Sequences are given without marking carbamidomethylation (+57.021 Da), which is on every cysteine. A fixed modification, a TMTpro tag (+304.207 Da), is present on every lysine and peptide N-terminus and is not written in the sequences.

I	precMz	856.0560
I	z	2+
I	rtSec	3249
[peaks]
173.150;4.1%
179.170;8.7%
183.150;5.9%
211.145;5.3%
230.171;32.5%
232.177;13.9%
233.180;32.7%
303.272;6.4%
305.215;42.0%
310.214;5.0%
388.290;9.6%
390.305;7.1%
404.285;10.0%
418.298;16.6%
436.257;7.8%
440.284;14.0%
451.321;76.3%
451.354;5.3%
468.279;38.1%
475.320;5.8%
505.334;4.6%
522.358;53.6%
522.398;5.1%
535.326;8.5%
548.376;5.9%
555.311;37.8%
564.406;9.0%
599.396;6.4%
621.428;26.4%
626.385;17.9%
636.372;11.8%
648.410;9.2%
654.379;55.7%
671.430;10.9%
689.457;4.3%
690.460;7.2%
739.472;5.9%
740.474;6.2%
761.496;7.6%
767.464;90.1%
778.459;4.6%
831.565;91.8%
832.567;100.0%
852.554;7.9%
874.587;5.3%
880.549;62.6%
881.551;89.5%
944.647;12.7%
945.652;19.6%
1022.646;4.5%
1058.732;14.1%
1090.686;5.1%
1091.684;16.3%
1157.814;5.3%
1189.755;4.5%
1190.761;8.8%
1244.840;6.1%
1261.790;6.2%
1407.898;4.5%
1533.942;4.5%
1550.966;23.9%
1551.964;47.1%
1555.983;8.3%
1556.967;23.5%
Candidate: YSVLLPLVAK [0.99]
Modified residues: only the fixed ones | Chemical formula: C70[13C]14H141N13[15N]4O19 | Theoretical neutral mass: 1710.0941 Da | Bond coverage: 8 of 9 | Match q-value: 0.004 | Source protein: Peroxisomal coenzyme A diphosphatase NUDT7 (NUDT7, P0C024) | Protein positions: 40-49 | Taxon: Homo sapiens | Residues whose order the peaks leave open: P6-L7
Identified fragments: 183.150: internal-LP-CO | 211.145: internal-LP | 305.215: tag ion | 310.214: internal-PLV | 440.284: a1 | 451.321: y1 | 468.279: b1 | 505.334: y2-NH3 | 522.358: y2 | 555.311: b2 | 621.428: y3 | 626.385: a3 | 636.372: b3-H2O | 654.379: b3 | 739.472: a4 | 767.464: b4 | 831.565: y5 | 852.554: a5 | 880.549: b5 | 944.647: y6 | 1090.686: b7 | 1189.755: b8

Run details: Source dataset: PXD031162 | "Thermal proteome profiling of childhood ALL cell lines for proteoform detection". The sample under study is from Homo sapiens. The sample was digested using trypsin. Measured on Q Exactive HF (HCD).